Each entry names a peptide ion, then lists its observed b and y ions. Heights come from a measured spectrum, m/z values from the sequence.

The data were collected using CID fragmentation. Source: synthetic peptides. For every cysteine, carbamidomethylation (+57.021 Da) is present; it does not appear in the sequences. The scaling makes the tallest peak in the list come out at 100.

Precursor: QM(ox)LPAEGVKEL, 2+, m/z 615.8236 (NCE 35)
1) 261.14; 4 = y2
2) 273.17; 1 = y5^2+
3) 276.10; 6 = b2
4) 337.69; 1 = y6^2+
5) 373.21; 6 = y7^2+
6) 389.19; 69 = b3
7) 389.24; 69 = y3
8) 421.73; 20 = y8^2+
9) 478.28; 9 = y9^2+
10) 486.24; 2 = b4
11) 488.31; 5 = y4
12) 545.33; 30 = y5
13) 550.28; 21 = b10^2+
14) 551.79; 3 = y10^2+
15) 557.28; 10 = b5
16) 674.37; 29 = y6
17) 686.32; 6 = b6
18) 743.34; 1 = b7
19) 745.41; 4 = y7
20) 842.41; 100 = b8
21) 842.46; 100 = y8
22) 955.55; 23 = y9
23) 970.50; 6 = b9
24) 1099.55; 2 = b10
25) 1102.58; 1 = y10

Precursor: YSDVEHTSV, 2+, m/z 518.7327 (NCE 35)
1) 205.12; 5 = y2
2) 222.12; 1 = y4^2+
3) 251.10; 34 = b2
4) 306.17; 3 = y3
5) 336.17; 1 = y6^2+
6) 366.13; 17 = b3
7) 366.15; 17 = b6^2+
8) 393.69; 2 = y7^2+
9) 416.68; 4 = b7^2+
10) 437.20; 21 = y8^2+
11) 443.22; 15 = y4
12) 460.19; 39 = b8^2+
13) 465.20; 17 = b4
14) 572.27; 31 = y5
15) 594.24; 6 = b5
16) 671.34; 24 = y6
17) 731.30; 10 = b6
18) 786.36; 100 = y7
19) 832.35; 10 = b7
20) 873.39; 25 = y8
21) 919.38; 21 = b8

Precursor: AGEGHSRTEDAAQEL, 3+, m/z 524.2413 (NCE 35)
1) 258.11; 1 = b3
2) 261.14; 4 = y2
3) 270.11; 1 = b6^2+
4) 389.20; 1 = y3
5) 398.69; 1 = b8^2+
6) 452.19; 1 = b5
7) 460.24; 1 = y4
8) 531.28; 1 = y5
9) 539.22; 1 = b6
10) 556.24; 3 = b11^2+
11) 591.76; 18 = b12^2+
12) 655.79; 84 = b13^2+
13) 695.32; 1 = b7
14) 720.31; 100 = b14^2+
15) 750.34; 1 = y14^2+
16) 775.35; 1 = y7
17) 796.37; 1 = b8
18) 876.39; 1 = y8
19) 925.41; 1 = b9
20) 1040.44; 1 = b10
21) 1111.48; 1 = b11
22) 1182.51; 1 = b12

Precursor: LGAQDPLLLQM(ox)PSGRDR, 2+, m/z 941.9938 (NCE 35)
1) 290.15; 1 = y2
2) 370.21; 1 = b4
3) 446.25; 1 = y3
4) 481.73; 1 = y8^2+
5) 485.24; 3 = b5
6) 503.27; 1 = y4
7) 538.27; 1 = y9^2+
8) 582.29; 1 = b6
9) 594.81; 1 = y10^2+
10) 651.35; 1 = y11^2+
11) 687.35; 2 = y6
12) 695.37; 1 = b7
13) 699.88; 100 = y12^2+
14) 757.39; 1 = y13^2+
15) 797.42; 1 = b15^2+
16) 808.46; 2 = b8
17) 821.42; 1 = y14^2+
18) 834.39; 1 = y7
19) 885.45; 1 = y16^2+
20) 921.54; 3 = b9
21) 962.45; 1 = y8
22) 1049.60; 1 = b10
23) 1075.53; 1 = y9
24) 1188.62; 1 = y10
25) 1196.63; 1 = b11
26) 1293.69; 1 = b12
27) 1301.70; 1 = y11
28) 1380.72; 1 = b13
29) 1398.75; 1 = y12
30) 1437.74; 1 = b14
31) 1593.84; 1 = b15
32) 1708.87; 4 = b16
33) 1712.87; 1 = y15
34) 1769.90; 1 = y16

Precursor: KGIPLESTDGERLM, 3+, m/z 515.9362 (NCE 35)
1) 150.06; 3 = y1
2) 150.11; 3 = b3^2+
3) 186.12; 1 = b2
4) 210.13; 1 = y3^2+
5) 255.18; 1 = b5^2+
6) 263.14; 6 = y2
7) 274.65; 1 = y4^2+
8) 299.21; 15 = b3
9) 303.16; 5 = y5^2+
10) 319.70; 4 = b6^2+
11) 360.67; 16 = y6^2+
12) 363.21; 3 = b7^2+
13) 396.26; 7 = b4
14) 411.19; 8 = y7^2+
15) 413.74; 6 = b8^2+
16) 419.24; 8 = y3
17) 454.71; 14 = y8^2+
18) 471.25; 24 = b9^2+
19) 499.76; 11 = b10^2+
20) 519.23; 1 = y9^2+
21) 548.29; 8 = y4
22) 564.28; 13 = b11^2+
23) 605.31; 31 = y5
24) 624.30; 12 = y11^2+
25) 638.39; 14 = b6
26) 642.33; 26 = b12^2+
27) 680.84; 2 = y12^2+
28) 698.88; 100 = b13^2+
29) 709.35; 5 = y13^2+
30) 720.33; 24 = y6
31) 725.42; 6 = b7
32) 821.38; 2 = y7
33) 826.47; 5 = b8
34) 908.41; 2 = y8
35) 941.49; 2 = b9
36) 998.52; 1 = b10
37) 1037.46; 1 = y9

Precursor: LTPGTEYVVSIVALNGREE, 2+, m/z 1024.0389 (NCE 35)
1) 312.19; 1 = b3
2) 369.21; 1 = b4
3) 433.20; 1 = y3
4) 470.26; 1 = b5
5) 490.23; 3 = y4
6) 544.29; 1 = y10^2+
7) 599.30; 1 = b6
8) 604.27; 9 = y5
9) 643.36; 1 = y12^2+
10) 717.35; 7 = y6
11) 762.37; 1 = b7
12) 788.39; 15 = y7
13) 789.41; 4 = y14^2+
14) 839.94; 1 = y15^2+
15) 861.44; 2 = b8
16) 868.45; 1 = y16^2+
17) 885.99; 1 = b17^2+
18) 887.46; 14 = y8
19) 916.97; 100 = y17^2+
20) 950.51; 2 = b18^2+
21) 960.50; 4 = b9
22) 967.50; 2 = y18^2+
23) 1000.54; 4 = y9
24) 1047.54; 1 = b10
25) 1087.57; 14 = y10
26) 1160.62; 2 = b11
27) 1186.64; 9 = y11
28) 1259.69; 3 = b12
29) 1285.71; 4 = y12
30) 1330.73; 2 = b13
31) 1443.81; 2 = b14
32) 1448.77; 4 = y13
33) 1557.85; 1 = b15
34) 1577.82; 1 = y14
35) 1614.87; 1 = b16
36) 1678.86; 1 = y15
37) 1735.89; 1 = y16
38) 1770.97; 1 = b17
39) 1832.94; 1 = y17
40) 1900.02; 1 = b18

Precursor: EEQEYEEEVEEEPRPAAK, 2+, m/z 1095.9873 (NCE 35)
1) 386.24; 6 = y4
2) 387.15; 3 = b3
3) 516.19; 3 = b4
4) 542.34; 2 = y5
5) 563.30; 1 = y10^2+
6) 639.39; 100 = y6
7) 679.26; 4 = b5
8) 692.34; 1 = y12^2+
9) 756.86; 2 = y13^2+
10) 768.44; 32 = y7
11) 808.30; 6 = b6
12) 838.39; 13 = y14^2+
13) 897.48; 33 = y8
14) 902.92; 5 = y15^2+
15) 903.37; 6 = b14^2+
16) 937.34; 7 = b7
17) 951.90; 1 = b15^2+
18) 966.94; 14 = y16^2+
19) 987.42; 1 = b16^2+
20) 1022.93; 5 = b17^2+
21) 1026.52; 61 = y9
22) 1031.47; 9 = y17^2+
23) 1066.38; 10 = b8
24) 1125.59; 33 = y10
25) 1165.45; 14 = b9
26) 1254.63; 25 = y11
27) 1294.50; 9 = b10
28) 1383.68; 26 = y12
29) 1423.54; 7 = b11
30) 1512.72; 20 = y13
31) 1552.58; 7 = b12
32) 1649.63; 1 = b13
33) 1675.78; 11 = y14
34) 1804.82; 2 = y15
35) 1805.73; 9 = b14
36) 1902.79; 1 = b15
37) 1932.88; 1 = y16
38) 1973.82; 1 = b16

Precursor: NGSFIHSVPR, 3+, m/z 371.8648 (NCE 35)
1) 136.59; 1 = y2^2+
2) 172.07; 11 = b2
3) 175.12; 3 = y1
4) 186.12; 1 = y3^2+
5) 229.64; 1 = y4^2+
6) 259.10; 3 = b3
7) 272.17; 38 = y2
8) 298.17; 19 = y5^2+
9) 328.66; 4 = b6^2+
10) 354.71; 99 = y6^2+
11) 371.24; 1 = y3
12) 372.18; 1 = b7^2+
13) 406.17; 1 = b4
14) 421.71; 1 = b8^2+
15) 428.25; 45 = y7^2+
16) 458.27; 10 = y4
17) 470.24; 1 = b9^2+
18) 471.76; 79 = y8^2+
19) 500.27; 100 = y9^2+
20) 519.26; 9 = b5
21) 595.33; 1 = y5
22) 656.32; 1 = b6
23) 708.42; 1 = y6
24) 743.35; 1 = b7
25) 855.48; 1 = y7